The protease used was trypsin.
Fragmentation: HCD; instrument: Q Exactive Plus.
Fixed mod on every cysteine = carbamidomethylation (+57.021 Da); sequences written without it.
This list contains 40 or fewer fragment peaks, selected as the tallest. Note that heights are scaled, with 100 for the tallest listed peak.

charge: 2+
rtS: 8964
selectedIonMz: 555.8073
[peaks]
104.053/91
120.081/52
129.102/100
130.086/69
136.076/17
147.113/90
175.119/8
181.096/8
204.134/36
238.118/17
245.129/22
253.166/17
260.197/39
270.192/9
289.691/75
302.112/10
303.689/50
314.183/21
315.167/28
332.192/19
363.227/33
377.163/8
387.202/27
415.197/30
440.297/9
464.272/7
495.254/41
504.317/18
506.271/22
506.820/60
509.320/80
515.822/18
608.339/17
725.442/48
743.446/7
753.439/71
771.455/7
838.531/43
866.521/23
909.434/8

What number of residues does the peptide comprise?
9 residues.

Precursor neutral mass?
Neutral mass = 2 × (m/z − 1.00728) = 1109.600 Da.

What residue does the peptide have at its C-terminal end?
K (lysine).

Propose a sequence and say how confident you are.
#1 LRAVS(+79.97)PFLK (high, 99%)

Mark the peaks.
120.08 is immonium F; 129.10 is y1-H2O; 130.09 is y1-NH3; 147.11 is y1; 245.13 is PF internal; 253.17 is b2-NH3; 260.20 is y2; 270.19 is b2; 303.69 is b6-H3PO4++; 440.30 is b4; 504.32 is y4; 506.82 is precursor-H3PO4++; 509.32 is b5-H3PO4; 743.45 is y7-H3PO4; 753.44 is b7-H3PO4; 866.52 is b8-H3PO4